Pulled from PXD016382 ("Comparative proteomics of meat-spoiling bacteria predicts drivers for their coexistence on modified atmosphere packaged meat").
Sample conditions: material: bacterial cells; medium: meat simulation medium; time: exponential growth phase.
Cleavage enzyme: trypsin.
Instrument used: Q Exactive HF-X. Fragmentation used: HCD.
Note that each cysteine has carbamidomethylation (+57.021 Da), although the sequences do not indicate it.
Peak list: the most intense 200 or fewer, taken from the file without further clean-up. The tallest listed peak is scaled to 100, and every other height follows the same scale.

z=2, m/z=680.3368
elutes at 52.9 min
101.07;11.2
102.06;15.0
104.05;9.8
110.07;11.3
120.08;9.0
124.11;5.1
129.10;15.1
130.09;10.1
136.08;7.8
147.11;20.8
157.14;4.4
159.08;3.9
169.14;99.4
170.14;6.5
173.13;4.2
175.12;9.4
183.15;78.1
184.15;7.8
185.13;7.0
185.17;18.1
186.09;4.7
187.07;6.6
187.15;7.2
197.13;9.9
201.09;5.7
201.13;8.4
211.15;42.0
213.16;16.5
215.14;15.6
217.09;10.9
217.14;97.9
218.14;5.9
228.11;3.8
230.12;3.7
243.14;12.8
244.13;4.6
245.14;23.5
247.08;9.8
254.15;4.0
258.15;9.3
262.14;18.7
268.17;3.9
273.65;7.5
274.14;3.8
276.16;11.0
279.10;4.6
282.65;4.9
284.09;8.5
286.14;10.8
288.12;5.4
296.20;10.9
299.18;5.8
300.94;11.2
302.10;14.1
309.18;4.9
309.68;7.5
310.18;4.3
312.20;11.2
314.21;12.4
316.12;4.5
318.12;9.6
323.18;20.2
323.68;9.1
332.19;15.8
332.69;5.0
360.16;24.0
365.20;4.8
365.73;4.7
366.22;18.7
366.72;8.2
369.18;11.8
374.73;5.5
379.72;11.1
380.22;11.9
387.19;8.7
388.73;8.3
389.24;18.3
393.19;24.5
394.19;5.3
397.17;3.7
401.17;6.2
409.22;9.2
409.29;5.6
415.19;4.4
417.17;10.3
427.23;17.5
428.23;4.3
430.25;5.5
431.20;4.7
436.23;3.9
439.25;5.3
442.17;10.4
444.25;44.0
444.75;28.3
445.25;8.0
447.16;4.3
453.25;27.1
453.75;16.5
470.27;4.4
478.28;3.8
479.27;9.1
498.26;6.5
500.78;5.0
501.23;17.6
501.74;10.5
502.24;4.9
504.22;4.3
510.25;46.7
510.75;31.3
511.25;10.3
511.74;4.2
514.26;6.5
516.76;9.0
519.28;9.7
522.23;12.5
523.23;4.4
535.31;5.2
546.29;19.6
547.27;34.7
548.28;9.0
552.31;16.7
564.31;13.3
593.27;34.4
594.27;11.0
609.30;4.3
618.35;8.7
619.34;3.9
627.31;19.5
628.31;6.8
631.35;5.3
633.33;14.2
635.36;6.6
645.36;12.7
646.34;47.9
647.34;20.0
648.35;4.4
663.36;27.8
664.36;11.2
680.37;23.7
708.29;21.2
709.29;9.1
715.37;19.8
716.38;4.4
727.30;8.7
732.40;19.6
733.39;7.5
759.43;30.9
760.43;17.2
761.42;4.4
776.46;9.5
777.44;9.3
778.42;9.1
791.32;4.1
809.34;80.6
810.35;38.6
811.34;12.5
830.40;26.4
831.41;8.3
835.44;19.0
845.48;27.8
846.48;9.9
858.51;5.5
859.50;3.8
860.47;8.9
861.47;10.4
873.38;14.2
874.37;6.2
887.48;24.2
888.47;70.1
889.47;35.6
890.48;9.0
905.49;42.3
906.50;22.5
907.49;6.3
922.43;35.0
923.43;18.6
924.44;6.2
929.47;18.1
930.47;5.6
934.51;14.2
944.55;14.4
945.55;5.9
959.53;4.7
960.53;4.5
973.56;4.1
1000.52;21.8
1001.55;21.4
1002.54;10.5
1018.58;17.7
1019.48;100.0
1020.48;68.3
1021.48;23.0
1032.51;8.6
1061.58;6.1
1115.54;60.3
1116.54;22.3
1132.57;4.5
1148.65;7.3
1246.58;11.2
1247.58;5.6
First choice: LMDAVDYYLEK 0.99
Modifications: none
Theoretical neutral mass: 1358.6428 Da
Precursor mass error: +11.9 ppm
Share of listed intensity explained: 16%
Bond coverage: 10 of 10
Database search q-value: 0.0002
Protein: Probable dual-specificity RNA methyltransferase RlmN (rlmN, A0AAW9K3E4)
Residues: 243-253
Taxon: Carnobacterium maltaromaticum
Neutral mass: 1358.659 Da
Order not shown by the fragments: none
Peak identities: 102.06: immonium E, 104.05: immonium M, 129.10: y1-18, 130.09: y1-17, 136.08: immonium Y, 147.11: y1, 217.14: a2, 218.14: a2 M+1, 245.14: b2, 258.15: y2-18, 276.16: y2, 360.16: b3, 389.24: y3, 431.20: b4, 552.31: y4, 715.37: y5, 716.38: y5 M+1, 830.40: y6, 831.41: y6 M+1, 929.47: y7, 930.47: y7 M+1, 1115.54: y9, 1116.54: y9 M+1, 1246.58: y10, 1247.58: y10 M+1
Likely co-fragmented peptide: QGIQHVIEIPLTDAEMDK, 3+, precursor 679.69. Ions: 186.09: b2, 262.14: y2, 299.18: b3, 393.19: y3, 522.23: y4, 593.27: y5, 663.36: b6, 708.29: y6, 776.46: b7, 809.34: y7, 905.49: b8, 922.43: y8, 1018.58: b9, 1019.48: y9, 1132.57: y10